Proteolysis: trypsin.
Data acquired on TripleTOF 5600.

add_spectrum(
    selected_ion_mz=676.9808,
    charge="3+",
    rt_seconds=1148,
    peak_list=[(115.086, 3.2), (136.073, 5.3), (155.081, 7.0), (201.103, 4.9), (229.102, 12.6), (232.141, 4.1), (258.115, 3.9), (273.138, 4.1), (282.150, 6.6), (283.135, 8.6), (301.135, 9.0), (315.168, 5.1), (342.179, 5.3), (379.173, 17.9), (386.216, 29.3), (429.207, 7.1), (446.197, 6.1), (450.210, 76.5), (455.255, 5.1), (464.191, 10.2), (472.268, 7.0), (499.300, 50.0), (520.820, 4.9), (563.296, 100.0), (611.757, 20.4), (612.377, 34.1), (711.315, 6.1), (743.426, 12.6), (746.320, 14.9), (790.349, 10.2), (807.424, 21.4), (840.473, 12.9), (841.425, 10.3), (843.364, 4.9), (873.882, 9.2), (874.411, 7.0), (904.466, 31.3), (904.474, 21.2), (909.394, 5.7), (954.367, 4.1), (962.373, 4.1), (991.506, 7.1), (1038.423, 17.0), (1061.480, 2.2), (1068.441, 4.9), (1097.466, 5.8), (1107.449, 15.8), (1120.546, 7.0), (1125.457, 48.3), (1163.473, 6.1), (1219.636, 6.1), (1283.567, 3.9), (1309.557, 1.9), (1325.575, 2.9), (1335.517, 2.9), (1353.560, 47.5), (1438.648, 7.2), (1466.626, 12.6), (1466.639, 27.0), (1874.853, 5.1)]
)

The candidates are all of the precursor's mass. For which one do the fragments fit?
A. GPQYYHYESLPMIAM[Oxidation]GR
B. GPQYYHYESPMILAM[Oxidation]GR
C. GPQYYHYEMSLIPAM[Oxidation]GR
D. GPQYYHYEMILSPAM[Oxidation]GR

B, peptide GPQYYHYESPMILAM[Oxidation]GR.

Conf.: firm
Ions assigned: 136.073 imm Y; 155.081 b2; 201.103 internal PM-CO; 229.102 internal PM; 232.141 y2; 282.150 y5++; 283.135 b3; 379.173 y3; 386.216 y4-CH4SO; 446.197 b4; 450.210 y4; 464.191 internal YYH; 499.300 y5-CH4SO; 563.296 y5; 611.757 b10++; 612.377 y6-CH4SO; 743.426 y7-CH4SO; 746.320 b6; 807.424 y7; 840.473 y8-CH4SO; 904.474 y8; 909.394 b7; 991.506 y9; 1038.423 b8; 1097.466 a9; 1107.449 b9-H2O; 1120.546 y10; 1125.457 b9; 1353.560 b11; 1438.648 a12; 1466.639 b12; 1874.853 y15